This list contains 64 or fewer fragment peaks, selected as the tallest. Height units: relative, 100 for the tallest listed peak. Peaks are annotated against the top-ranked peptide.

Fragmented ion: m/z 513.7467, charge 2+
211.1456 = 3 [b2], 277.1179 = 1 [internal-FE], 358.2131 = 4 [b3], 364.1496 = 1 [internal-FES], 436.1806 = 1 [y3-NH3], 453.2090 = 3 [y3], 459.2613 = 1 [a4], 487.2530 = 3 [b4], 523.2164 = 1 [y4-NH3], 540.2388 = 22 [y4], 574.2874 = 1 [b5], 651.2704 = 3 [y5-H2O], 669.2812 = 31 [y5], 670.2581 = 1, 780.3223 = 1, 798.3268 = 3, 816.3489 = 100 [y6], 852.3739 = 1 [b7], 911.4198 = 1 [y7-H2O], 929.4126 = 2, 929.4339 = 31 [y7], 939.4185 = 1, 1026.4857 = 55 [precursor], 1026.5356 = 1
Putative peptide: PLFESYDR [very strong, 99%]
Modifications: none | Molecular formula: C47H67N11O15 | Precursor mass error: -2.9 ppm | Explained intensity: 96% | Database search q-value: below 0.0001 | From protein: GGGtGRT protein (Amuc_1903, B2UNK1) | Protein's organism: Akkermansia muciniphila | Measured neutral mass: 1025.479 Da | Residues the ladder does not order: Y6-D7

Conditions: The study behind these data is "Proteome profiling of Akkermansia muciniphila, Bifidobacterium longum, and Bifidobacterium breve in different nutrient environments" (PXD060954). Species: Akkermansia muciniphila ATCC BAA-835. Sample conditions: strain: ATCC BAA-835; treatment: monoculture; medium: BHI base medium; material: cell pellet; time: 24 h. The sample was digested using trypsin. The spectra were recorded on timsTOF Pro.